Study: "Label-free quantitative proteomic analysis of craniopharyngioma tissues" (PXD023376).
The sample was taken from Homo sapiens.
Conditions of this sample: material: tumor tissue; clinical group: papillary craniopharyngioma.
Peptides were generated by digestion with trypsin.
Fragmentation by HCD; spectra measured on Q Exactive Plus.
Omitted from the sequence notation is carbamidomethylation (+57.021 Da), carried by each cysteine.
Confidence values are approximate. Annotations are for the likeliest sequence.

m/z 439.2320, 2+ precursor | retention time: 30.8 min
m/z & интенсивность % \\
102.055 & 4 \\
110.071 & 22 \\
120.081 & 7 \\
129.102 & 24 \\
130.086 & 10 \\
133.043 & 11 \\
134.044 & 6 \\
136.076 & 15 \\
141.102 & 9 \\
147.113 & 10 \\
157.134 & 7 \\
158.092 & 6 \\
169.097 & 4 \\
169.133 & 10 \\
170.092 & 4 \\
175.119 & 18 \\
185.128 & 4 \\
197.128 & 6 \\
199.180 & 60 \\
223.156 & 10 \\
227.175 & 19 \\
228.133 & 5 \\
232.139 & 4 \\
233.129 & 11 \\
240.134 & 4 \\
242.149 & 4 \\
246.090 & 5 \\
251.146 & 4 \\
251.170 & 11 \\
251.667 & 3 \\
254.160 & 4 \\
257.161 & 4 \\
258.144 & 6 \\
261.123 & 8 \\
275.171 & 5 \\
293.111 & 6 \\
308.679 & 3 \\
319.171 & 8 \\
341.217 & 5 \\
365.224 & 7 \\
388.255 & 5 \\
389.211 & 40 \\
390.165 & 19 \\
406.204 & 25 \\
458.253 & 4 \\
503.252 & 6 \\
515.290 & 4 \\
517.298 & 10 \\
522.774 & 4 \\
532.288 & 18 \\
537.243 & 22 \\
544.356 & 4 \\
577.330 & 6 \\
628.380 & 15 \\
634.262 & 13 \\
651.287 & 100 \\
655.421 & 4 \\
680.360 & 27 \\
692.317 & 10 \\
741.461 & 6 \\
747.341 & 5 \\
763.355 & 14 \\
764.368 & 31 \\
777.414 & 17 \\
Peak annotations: y(1)-NH3 (158.092), y(1) (175.119), a(2) (199.180), b(2) (227.175), int LN (228.133), y(2) (232.139), int NM (246.090), y(3) (319.171), b(3) (341.217), y(4) (406.204), y(5) (537.243), y(6)-NH3 (634.262), y(6) (651.287), y(7)-NH3 (747.341), y(7) (764.368)
First choice: ILNMSSGR
Confidence: 99%
Other contenders: nothing close
Modified residues: none
Theoretical neutral mass: 876.4487 Da
Precursor mass error: +0.8 ppm
Share of listed intensity explained: 42%
Backbone bonds with an ion: 7 of 7
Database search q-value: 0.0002
Source protein: 3-hydroxyisobutyrate dehydrogenase, mitochondrial (HIBADH, P31937)
Protein positions: 243-250
Taxon: Homo sapiens